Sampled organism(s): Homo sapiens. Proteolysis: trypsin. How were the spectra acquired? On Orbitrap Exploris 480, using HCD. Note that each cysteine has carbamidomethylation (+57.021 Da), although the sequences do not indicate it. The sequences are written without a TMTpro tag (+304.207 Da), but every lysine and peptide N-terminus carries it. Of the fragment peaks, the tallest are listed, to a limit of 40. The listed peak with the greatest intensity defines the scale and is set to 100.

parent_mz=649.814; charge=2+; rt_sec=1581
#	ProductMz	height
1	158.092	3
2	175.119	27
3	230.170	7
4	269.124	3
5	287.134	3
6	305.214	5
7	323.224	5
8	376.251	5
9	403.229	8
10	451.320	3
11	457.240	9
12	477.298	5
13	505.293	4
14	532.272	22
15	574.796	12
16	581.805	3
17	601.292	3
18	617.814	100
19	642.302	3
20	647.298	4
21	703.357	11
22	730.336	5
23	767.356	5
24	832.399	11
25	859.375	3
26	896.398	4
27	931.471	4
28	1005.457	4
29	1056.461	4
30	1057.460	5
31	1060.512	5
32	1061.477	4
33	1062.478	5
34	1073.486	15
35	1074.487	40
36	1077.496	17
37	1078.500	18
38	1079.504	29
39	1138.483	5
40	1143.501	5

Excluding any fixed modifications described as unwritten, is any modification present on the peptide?
Yes, record oxidation on M3.

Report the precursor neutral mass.
1297.613 Da, found by subtracting 1.00728 from the m/z and multiplying the difference by 2.

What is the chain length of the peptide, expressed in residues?
It has 8 residues.

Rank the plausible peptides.
AEM[+15.9949]DEVER (prob. 0.99)

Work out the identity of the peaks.
617.81 = parent-CH4SO++, 175.12 = y1, 532.27 = y4, 703.36 = b4-CH4SO, 832.40 = b5-CH4SO, 403.23 = y3, 376.25 = b1, 730.34 = y6-CH4SO, 477.30 = a2, 305.21 = intact tag, 767.36 = b4, 1060.51 = b7-CH4SO, 505.29 = b2, 647.30 = y5, 896.40 = b5, 931.47 = b6-CH4SO, 859.38 = y7-CH4SO, 158.09 = y1-NH3, 287.13 = y2-NH3

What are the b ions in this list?
b1, b2, b4 and b5.

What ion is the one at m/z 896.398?
m/z 896.398, ion b5, the first 5 residues (AEMDE), charge 1+.

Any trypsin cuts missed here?
No missed sites.

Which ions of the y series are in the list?
y1, y3, y4 and y5.